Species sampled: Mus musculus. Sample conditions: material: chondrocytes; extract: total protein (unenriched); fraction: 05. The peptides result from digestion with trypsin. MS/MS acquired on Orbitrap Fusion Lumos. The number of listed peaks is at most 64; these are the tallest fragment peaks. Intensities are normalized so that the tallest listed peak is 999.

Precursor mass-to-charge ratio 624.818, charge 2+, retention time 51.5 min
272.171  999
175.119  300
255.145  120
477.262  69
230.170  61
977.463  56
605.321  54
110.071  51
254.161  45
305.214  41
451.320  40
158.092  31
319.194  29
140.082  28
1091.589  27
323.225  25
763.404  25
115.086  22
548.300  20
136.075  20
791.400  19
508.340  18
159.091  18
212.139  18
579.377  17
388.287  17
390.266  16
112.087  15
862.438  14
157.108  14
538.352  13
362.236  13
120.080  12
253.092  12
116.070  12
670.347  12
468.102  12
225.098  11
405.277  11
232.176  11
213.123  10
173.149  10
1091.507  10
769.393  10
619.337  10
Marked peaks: y1 +R at 175.119, y2 +P at 272.171, b1 +[+304.2071]-G at 362.236, b2 +D at 477.262, b3 +A at 548.300, b4 +G at 605.321, b5 +W at 791.400, b6 +A at 862.438, b7 +D at 977.463, y1-18 at 157.108, y1-17 at 158.092, y2-18 at 254.161, y2-17 at 255.145, a5 at 763.404, Imm-R-17 at 112.087, Imm-W at 159.091, whole tag at 305.214
Putative peptide: [+304.2071]-GDAGWADPR
P(correct): 99%
Could also be: none in contention
Modifications: a TMTpro tag on the N-terminus
Theoretical neutral mass: 1247.6219 Da
Bonds covered: 8 of 8
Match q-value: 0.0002
From protein: Inhibitor of nuclear factor kappa-B kinase-interacting protein (Ikbip, Q9DBZ1)
Protein positions: 33-41
Protein's organism: Mus musculus
Order not shown by the fragments: none